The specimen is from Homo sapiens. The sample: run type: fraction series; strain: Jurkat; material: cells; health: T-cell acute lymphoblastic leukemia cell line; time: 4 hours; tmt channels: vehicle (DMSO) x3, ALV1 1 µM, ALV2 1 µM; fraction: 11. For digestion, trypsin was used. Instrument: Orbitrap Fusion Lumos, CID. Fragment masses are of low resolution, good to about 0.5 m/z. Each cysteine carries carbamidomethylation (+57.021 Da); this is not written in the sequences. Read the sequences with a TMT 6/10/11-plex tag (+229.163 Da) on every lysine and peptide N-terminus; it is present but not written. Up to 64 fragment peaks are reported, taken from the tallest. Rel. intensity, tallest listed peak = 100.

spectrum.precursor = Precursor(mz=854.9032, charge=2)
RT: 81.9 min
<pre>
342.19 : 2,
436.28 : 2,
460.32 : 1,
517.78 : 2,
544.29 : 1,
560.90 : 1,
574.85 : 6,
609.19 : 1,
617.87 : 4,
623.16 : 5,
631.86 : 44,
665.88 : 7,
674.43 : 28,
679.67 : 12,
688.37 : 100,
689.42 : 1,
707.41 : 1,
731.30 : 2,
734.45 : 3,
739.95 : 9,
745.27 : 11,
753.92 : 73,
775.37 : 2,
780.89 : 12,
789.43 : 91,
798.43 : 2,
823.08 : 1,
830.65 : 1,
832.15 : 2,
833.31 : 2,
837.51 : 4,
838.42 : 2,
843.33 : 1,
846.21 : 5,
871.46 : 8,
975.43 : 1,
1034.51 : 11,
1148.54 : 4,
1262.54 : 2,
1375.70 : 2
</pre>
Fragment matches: 460.32 = b2, 734.45 = b4, 871.46 = b5, 1034.51 = b6, 517.78 = b6(2+), 1148.54 = b7, 574.85 = b7(2+), 1262.54 = b8, 631.86 = b8(2+), 1375.70 = b9, 688.37 = b9(2+), 753.92 = b10(2+), 789.43 = b11(2+)
Candidates: {"TECNHYNNIMAL": "99%"}
Formula: C69[13C]4H114N19[15N]O23S2
Intensity explained: 74%
Organism: Homo sapiens